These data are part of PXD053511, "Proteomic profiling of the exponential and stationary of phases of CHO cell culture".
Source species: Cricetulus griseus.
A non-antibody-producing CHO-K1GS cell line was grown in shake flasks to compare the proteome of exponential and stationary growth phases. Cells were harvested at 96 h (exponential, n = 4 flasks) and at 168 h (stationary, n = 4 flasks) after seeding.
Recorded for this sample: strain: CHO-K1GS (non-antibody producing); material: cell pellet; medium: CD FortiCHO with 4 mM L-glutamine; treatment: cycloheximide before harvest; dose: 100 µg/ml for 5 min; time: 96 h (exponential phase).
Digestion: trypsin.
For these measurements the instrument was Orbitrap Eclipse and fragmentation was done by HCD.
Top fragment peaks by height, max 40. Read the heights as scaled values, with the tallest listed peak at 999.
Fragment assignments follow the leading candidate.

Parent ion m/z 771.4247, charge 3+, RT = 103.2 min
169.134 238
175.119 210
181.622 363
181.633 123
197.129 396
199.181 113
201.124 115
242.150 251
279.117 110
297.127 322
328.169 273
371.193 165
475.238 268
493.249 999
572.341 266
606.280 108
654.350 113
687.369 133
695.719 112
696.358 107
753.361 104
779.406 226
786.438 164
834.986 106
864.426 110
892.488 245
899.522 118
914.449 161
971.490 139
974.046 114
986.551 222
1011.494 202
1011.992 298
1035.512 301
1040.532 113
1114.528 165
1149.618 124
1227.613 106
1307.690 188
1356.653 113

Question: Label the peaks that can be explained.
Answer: y5+ = 572.341, y6+ = 687.369, y7+ = 786.438, y8+ = 899.522, y9+ = 986.551, y10+ = 1149.618, y12+ = 1307.690, y12++ = 654.350, y18++ = 974.046, b7+ = 779.406, b8+ = 892.488, a2+ = 201.124

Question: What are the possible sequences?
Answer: DIHTLAQLISAYSLVDPEKAK, probability 99%

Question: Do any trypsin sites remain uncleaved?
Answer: 1, C-terminal to K19.

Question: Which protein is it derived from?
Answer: Signal recognition particle subunit SRP72 (H671_1g1062, A0A061IP05), residues 519 to 539 (other genes whose proteins hold it: 2).

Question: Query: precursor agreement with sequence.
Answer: Error in ppm: +4.3 (calculated m/z 771.4214).

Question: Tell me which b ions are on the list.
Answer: b7 and b8.